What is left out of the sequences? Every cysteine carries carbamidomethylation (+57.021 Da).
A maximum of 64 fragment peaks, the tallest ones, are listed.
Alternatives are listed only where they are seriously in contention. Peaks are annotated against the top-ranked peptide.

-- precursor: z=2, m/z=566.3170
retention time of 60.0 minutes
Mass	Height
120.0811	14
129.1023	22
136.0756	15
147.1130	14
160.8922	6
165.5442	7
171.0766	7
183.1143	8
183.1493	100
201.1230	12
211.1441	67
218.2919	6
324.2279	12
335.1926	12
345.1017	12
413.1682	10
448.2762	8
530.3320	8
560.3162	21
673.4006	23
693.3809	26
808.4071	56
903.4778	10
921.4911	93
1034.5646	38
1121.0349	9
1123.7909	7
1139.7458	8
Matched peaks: {"183.1493": "a2", "921.4911": "y9", "211.1441": "b2", "808.4071": "y8", "1034.5646": "y10", "693.3809": "y7", "129.1023": "y1-H2O", "147.1130": "y1", "201.1230": "LS internal", "335.1926": "y3", "324.2279": "b3", "903.4778": "y9-H2O", "448.2762": "y4", "183.1143": "LS-H2O internal"}
Peptide call: PLLDSGTLSTK
Estimated probability: 99%
Modified residues: none; Error: +1.0 ppm; Explained intensity: 76%; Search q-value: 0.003; Neutral mass: 1130.619 Da

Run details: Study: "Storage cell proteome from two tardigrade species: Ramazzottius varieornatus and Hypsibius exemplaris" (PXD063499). The study's record names Ramazzottius varieornatus and Hypsibius exemplaris. Proteins were proteolysed with trypsin. MS/MS on Orbitrap Exploris 480, fragmentation by HCD.